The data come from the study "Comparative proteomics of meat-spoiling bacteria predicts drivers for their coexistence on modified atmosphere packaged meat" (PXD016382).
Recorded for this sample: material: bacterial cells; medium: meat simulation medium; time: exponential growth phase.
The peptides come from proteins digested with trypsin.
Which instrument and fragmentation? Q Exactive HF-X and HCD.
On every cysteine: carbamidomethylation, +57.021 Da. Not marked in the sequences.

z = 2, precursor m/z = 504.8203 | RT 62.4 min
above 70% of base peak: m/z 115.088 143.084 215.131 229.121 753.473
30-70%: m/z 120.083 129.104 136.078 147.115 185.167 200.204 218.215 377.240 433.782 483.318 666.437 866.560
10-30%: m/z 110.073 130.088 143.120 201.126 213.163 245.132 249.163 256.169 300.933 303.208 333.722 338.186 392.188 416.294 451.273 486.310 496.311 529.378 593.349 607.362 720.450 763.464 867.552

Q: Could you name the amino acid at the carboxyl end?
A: K, lysine.

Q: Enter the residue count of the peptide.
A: Length: 9 residues.

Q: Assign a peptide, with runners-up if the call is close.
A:
1. [Carbamyl]-VLSHLLGVK (prob. 0.85)

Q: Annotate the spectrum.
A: 753.473 is y7; 115.088 is a1; 143.084 is b1; 377.240 is y7++; 147.115 is y1; 866.560 is y8; 433.782 is y8++; 666.437 is y6; 129.104 is y1-H2O; 130.088 is y1-NH3; 529.378 is y5; 416.294 is y4; 333.722 is y6++; 303.208 is y3; 256.169 is b2; 496.311 is precursor-NH3++; 763.464 is b7; 110.073 is imm. H; 593.349 is b5; 201.126 is internal-LS; 338.186 is internal-LSH; 451.273 is internal-LSHL

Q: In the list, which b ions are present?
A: b1, b2, b5 and b7.